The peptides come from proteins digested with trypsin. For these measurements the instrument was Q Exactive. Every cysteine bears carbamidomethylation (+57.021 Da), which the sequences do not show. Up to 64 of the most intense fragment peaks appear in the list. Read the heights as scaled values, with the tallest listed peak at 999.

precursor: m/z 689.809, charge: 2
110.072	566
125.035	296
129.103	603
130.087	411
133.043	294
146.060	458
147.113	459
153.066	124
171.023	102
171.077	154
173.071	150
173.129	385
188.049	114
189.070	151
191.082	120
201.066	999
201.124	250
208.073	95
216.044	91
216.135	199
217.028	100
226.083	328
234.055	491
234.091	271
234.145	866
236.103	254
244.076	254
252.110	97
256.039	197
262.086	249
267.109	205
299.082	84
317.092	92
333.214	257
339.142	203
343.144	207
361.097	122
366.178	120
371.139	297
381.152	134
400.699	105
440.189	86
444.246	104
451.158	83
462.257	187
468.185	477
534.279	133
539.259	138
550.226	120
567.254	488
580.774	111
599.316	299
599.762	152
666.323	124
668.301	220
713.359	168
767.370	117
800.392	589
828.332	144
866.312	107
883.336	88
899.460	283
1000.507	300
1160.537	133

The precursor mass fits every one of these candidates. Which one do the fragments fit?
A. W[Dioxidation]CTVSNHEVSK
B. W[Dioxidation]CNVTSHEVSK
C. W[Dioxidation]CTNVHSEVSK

The answer is A. Counting the matched b and y ions gives 12 for A, 8 for B and 8 for C.

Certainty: fairly confident, 90%
Ion assignments: 110.072 [imm. H]; 129.103 [y1-H2O+]; 130.087 [y1-NH3+]; 133.043 [imm. C(cam)]; 147.113 [y1+]; 191.082 [a1+]; 216.135 [y2-H2O+]; 234.145 [y2+]; 333.214 [y3+]; 339.142 [SNH internal]; 361.097 [b2-H2O+]; 366.178 [HEV internal]; 381.152 [NHE internal]; 400.699 [y7++]; 444.246 [y4-H2O+]; 462.257 [y4+]; 468.185 [SNHE internal]; 580.774 [y10++]; 599.316 [y5+]; 713.359 [y6+]; 800.392 [y7+]; 899.460 [y8+]; 1000.507 [y9+]; 1160.537 [y10+]